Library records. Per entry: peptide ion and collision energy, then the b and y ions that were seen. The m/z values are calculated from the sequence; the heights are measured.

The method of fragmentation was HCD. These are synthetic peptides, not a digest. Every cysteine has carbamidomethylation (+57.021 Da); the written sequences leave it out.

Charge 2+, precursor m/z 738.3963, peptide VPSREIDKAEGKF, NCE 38
(166.086 4) [y1];(197.128 6) [b2];(294.181 28) [y2];(351.203 36) [y3];(440.262 13) [b4];(463.259 5) [b8(2+)];(480.245 12) [y4];(498.777 26) [b9(2+)]
(551.282 10) [y5];(563.299 19) [b10(2+)];(569.304 13) [b5];(591.809 9) [b11(2+)];(655.857 61) [b12(2+)];(679.377 12) [y6];(682.388 11) [b6];(688.862 16) [y12(2+)]
(797.415 100) [b7];(907.488 4) [y8];(925.510 32) [b8];(996.547 19) [b9];(1125.590 33) [b10];(1182.611 22) [b11];(1376.717 5) [y12]

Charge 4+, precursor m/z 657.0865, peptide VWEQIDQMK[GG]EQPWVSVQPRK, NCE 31
(147.113 7) [y1];(286.155 48) [b2];(357.716 12) [y6(2+)];(400.267 23) [y3];(407.251 7) [y7(2+)];(415.198 9) [b3];(528.325 24) [y4];(543.256 7) [b4]
(548.817 62) [y9(2+)];(576.307 5) [y13(3+)];(612.846 5) [y10(2+)];(618.993 3) [y14(3+)];(627.394 12) [y5];(656.340 7) [b5];(677.367 13) [y11(2+)];(695.030 6) [y16(3+)]
(714.426 100) [y6];(765.356 6) [b11(2+)];(771.367 5) [b6];(780.730 7) [y18(3+)];(798.436 20) [y12(2+)];(813.494 54) [y7];(813.883 3) [b12(2+)];(842.757 4) [y19(3+)]
(863.956 22) [y13(2+)];(927.986 10) [y14(2+)];(985.499 31) [y15(2+)];(999.573 10) [y8];(1042.041 14) [y16(2+)];(1096.626 42) [y9];(1106.071 6) [y17(2+)];(1224.685 6) [y10]
(1353.727 3) [y11]

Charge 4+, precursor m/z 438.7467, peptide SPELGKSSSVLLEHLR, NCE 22
(185.092 19) [b2];(213.135 3) [y3(2+)];(314.135 12) [b3];(334.198 6) [y5(2+)];(390.740 12) [y6(2+)];(425.262 16) [y3];(442.589 32) [y12(3+)];(480.284 46) [y13(3+)]
(483.790 18) [y8(2+)];(488.928 4) [b14(3+)];(523.298 100) [y14(3+)];(527.306 10) [y9(2+)];(543.295 6) [b11(2+)];(554.305 13) [y4];(555.649 74) [y15(3+)];(570.822 22) [y10(2+)]
(663.380 12) [y12(2+)];(667.389 15) [y5];(780.473 4) [y6]

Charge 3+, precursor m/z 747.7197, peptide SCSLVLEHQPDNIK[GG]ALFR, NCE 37
(175.119 15) [y1];(248.070 31) [b2];(322.187 8) [y2];(335.102 21) [b3];(431.269 1) [y6(2+)];(435.271 8) [y3];(448.186 4) [b4];(506.309 23) [y4]
(547.254 2) [b5];(594.330 2) [y9(2+)];(726.889 5) [y11(2+)];(748.446 28) [y5];(791.410 1) [y12(2+)];(847.952 2) [y13(2+)];(861.531 7) [y6];(897.487 2) [y14(2+)]
(926.440 2) [b8];(975.573 26) [y7];(997.545 3) [y16(2+)];(1054.499 2) [b9];(1090.600 7) [y8];(1187.653 100) [y9];(1315.712 15) [y10];(1452.771 6) [y11]
(1581.813 3) [y12];(1694.897 2) [y13]

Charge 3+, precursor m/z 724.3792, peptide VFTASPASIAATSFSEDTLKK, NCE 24
(147.113 1) [y1];(247.144 32) [b2];(348.192 9) [b3];(419.229 2) [b4];(489.340 2) [y4];(506.261 2) [b5];(578.298 2) [y10(2+)];(604.366 1) [y5]
(649.335 1) [y12(2+)];(733.409 1) [y6];(749.393 2) [y14(2+)];(784.912 1) [y15(2+)];(820.441 3) [y7];(833.438 50) [y16(2+)];(876.954 38) [y17(2+)];(912.473 28) [y18(2+)]
(962.997 100) [y19(2+)];(967.509 3) [y8];(1036.531 10) [y20(2+)];(1054.542 4) [y9];(1155.589 4) [y10];(1226.626 4) [y11];(1297.663 6) [y12]

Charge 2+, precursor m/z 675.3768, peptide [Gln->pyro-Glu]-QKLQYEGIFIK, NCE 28
(147.113 73) [y1];(240.134 100) [b2];(260.197 44) [y2];(353.218 85) [b3];(407.265 60) [y3];(472.248 1) [b8(2+)];(481.277 37) [b4];(499.271 2) [y8(2+)]
(520.349 5) [y4];(545.782 1) [b9(2+)];(555.813 5) [y9(2+)];(577.371 46) [y5];(619.861 2) [y10(2+)];(644.340 15) [b5];(706.413 42) [y6];(773.383 8) [b6]
(830.404 4) [b7];(869.477 76) [y7];(943.488 16) [b8];(997.535 33) [y8];(1090.557 16) [b9];(1110.619 25) [y9];(1203.641 9) [b10]

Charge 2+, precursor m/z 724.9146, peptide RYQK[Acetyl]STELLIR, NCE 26
(175.119 98) [y1];(288.203 7) [y2];(514.371 72) [y4];(524.775 26) [b8(2+)];(581.317 22) [b9(2+)];(618.336 8) [b4];(935.458 89) [b7];(1001.599 9) [y8]
(1048.542 46) [b8];(1129.658 9) [y9];(1161.626 48) [b9];(1274.710 100) [b10];(1292.721 37) [y10]

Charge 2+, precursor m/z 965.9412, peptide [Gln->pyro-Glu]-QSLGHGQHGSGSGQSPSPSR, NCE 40
(175.119 24) [y1];(262.151 4) [y2];(312.155 6) [b3];(359.204 31) [y3];(369.177 6) [b4];(446.236 9) [y4];(506.236 89) [b5];(515.228 1) [b11(2+)]
(543.289 55) [y5];(563.257 71) [b6];(587.255 2) [b13(2+)];(620.787 13) [y13(2+)];(630.321 28) [y6];(651.284 2) [b14(2+)];(691.316 54) [b7];(694.801 1) [b15(2+)]
(713.327 6) [y15(2+)];(758.379 6) [y7];(781.856 11) [y16(2+)];(810.367 11) [y17(2+)];(815.401 16) [y8];(828.375 17) [b8];(866.909 1) [y18(2+)];(885.396 10) [b9]
(902.433 10) [y9];(959.454 26) [y10];(972.428 4) [b10];(1029.450 5) [b11];(1046.486 29) [y11];(1103.508 100) [y12];(1173.503 3) [b13];(1240.567 62) [y13]
(1301.562 5) [b14];(1368.625 12) [y14];(1388.594 3) [b15];(1425.646 37) [y15]

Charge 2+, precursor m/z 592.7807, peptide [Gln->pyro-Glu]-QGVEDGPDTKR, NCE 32
(169.061 2) [b2];(175.119 22) [y1];(268.129 28) [b3];(303.214 10) [y2];(308.674 6) [y5(2+)];(337.185 54) [y6(2+)];(394.698 25) [y7(2+)];(397.172 15) [b4]
(404.262 30) [y3];(459.220 21) [y8(2+)];(508.754 5) [y9(2+)];(512.199 7) [b5];(519.289 7) [y4];(537.265 2) [y10(2+)];(569.220 3) [b6];(616.341 34) [y5]
(673.363 100) [y6];(788.390 47) [y7];(917.432 16) [y8]